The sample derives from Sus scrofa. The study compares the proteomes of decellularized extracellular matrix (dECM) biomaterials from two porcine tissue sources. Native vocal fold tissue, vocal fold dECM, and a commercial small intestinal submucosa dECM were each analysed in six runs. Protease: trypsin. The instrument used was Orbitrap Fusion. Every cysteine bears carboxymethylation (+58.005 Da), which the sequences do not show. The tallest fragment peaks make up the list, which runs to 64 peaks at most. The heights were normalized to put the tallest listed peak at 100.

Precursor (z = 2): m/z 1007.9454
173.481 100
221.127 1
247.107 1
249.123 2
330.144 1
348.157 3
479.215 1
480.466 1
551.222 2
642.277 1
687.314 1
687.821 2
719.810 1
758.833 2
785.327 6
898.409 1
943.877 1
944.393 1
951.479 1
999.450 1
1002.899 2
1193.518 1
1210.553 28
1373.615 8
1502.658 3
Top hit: YTTFEYPNTISFTCNR
Est. probability: 0.90
Chemical formula: C90H127N21O30S
Matched intensity: 35%
Source protein: Beta-2-glycoprotein 1 (APOH, A0A8D1VIU0)
Measured neutral mass: 2013.876 Da
Fragment annotation: y10 1210.553; y11 1373.615; y6 785.327; b3-18 348.157; y12 1502.658; y11^2+i 687.821; y4 551.222; y7 898.409; y10-17 1193.518; b5 642.277; y11^2 687.314; b2-18 247.107; y8 999.450; internal TTFE 479.215